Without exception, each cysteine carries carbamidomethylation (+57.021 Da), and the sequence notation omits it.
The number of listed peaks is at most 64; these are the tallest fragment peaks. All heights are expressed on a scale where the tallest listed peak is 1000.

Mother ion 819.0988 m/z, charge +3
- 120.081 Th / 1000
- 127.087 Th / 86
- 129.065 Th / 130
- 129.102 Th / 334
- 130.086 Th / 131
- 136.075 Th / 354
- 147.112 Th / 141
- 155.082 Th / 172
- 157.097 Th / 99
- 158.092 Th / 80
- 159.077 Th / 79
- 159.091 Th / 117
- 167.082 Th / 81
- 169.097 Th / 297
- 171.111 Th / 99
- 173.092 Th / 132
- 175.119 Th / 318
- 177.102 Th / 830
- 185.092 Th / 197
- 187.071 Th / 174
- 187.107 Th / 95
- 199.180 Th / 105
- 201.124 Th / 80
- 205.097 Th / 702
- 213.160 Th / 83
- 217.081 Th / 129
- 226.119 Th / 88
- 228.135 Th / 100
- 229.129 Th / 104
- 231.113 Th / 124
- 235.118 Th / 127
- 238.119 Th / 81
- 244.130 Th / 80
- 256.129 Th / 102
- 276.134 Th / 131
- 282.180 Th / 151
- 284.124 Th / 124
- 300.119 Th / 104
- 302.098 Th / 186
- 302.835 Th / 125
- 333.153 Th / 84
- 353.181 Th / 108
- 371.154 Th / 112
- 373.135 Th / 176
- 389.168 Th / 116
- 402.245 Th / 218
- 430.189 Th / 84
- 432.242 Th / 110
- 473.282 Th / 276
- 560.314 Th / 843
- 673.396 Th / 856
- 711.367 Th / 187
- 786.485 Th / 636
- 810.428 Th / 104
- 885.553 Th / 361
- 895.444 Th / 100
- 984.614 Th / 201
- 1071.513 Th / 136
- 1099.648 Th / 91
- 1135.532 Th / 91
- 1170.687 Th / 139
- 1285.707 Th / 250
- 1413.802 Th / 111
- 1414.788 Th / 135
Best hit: GFAGEDPSPALKDADVVLISAGVAR
Posterior probability: 0.99
Close rivals: -
Elemental formula: C108H175N29O36
Theoretical neutral mass: 2454.2755 Da
Explained intensity: 76%
Cleavages seen: 15 of 24
Protein match: Malate dehydrogenase (mdh, B4F2A1)
Precursor neutral mass: 2454.275 Da
Order not shown by the fragments: G1-F2, E5-L11, G22-A24
Fragment ions: 120.081 Imm-F | 673.396 y_7 | 560.314 y_6 | 177.102 a_2 | 205.097 b_2 | 786.485 y_8 | 885.553 y_9 | 129.102 internal GV-CO | 175.119 y_1 | 169.097 internal PA | 473.282 y_5 | 1285.707 y_13 | 402.245 y_4 | 984.614 y_10 | 185.092 internal PS | 302.098 internal GED | 373.135 internal AGED | 187.071 internal GE | 282.180 internal PAL | 1170.687 y_12 | 276.134 b_3 | 129.065 internal AG | 1413.802 y_14 | 353.181 internal PSPA | 229.129 y_2-NH3 | 300.119 internal DPS | 256.129 internal SPA | 228.135 internal AGV | 171.111 internal VA | 157.097 internal GV | 1099.648 y_11 | 430.189 internal KDAD | 333.153 b_4 | 213.160 internal VL | 238.119 internal SPA-H2O | 167.082 internal PS-H2O | 201.124 internal IS | 244.130 internal KD | 158.092 y_1-NH3 | 159.077 internal SA

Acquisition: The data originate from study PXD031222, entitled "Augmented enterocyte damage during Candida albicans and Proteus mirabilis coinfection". Organisms in this study: Candida albicans and Proteus mirabilis HI4320. Proteins were proteolysed with trypsin. MS instrument: Q Exactive HF.